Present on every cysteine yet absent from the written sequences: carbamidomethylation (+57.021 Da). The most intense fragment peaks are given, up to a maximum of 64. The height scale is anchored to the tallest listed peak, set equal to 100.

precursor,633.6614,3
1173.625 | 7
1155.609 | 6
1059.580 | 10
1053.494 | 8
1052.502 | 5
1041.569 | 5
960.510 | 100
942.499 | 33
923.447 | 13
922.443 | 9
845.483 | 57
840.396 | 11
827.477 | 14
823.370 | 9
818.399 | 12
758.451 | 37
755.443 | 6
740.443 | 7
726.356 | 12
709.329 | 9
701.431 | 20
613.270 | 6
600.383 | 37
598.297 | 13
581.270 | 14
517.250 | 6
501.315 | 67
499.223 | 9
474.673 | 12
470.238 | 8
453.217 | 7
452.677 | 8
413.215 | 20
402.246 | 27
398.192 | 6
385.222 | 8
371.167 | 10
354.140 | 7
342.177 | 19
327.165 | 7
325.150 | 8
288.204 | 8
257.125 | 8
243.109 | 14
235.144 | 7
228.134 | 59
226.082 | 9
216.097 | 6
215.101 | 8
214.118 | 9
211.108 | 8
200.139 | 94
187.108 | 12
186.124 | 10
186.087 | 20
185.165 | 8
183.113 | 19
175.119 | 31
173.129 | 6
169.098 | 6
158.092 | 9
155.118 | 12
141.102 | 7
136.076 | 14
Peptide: NLNAGQQNVDSGTVVNLR
Match confidence: 99%
Runners-up: none found
Modified residues: none; Chemical formula: C77H131N27O29; Error: +0.9 ppm; Explained intensity: 81%; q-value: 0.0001; Taxon: Myxococcus xanthus; Precursor neutral mass: 1897.962 Da
Ions assigned:
y1-NH3 158.092
y1 175.119
internal NA 186.087
internal NV-CO 186.124
internal VD-CO 187.108
a2 200.139
b2-NH3 211.108
internal NV 214.118
internal VD 215.101
b2 228.134
internal QN 243.109
internal QQ 257.125
y2 288.204
b3-NH3 325.150
b3 342.177
internal QQN 371.167
y3-NH3 385.222
y3 402.246
b4 413.215
b5 470.238
y4 501.315
b6-NH3 581.270
b6 598.297
y5 600.383
y6 701.431
b7-NH3 709.329
b7 726.356
y7-H2O 740.443
y7 758.451
b8-NH3 823.370
y8-H2O 827.477
b8 840.396
y8 845.483
b9-NH3 922.443
y9-H2O 942.499
y9 960.510
y10-H2O 1041.569
y10 1059.580
y11-H2O 1155.609
y11 1173.625

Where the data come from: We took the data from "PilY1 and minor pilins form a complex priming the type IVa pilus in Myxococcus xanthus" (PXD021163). The analysed material came from Myxococcus xanthus DK 1622. Digestion enzyme: trypsin. Source instrument: Q Exactive.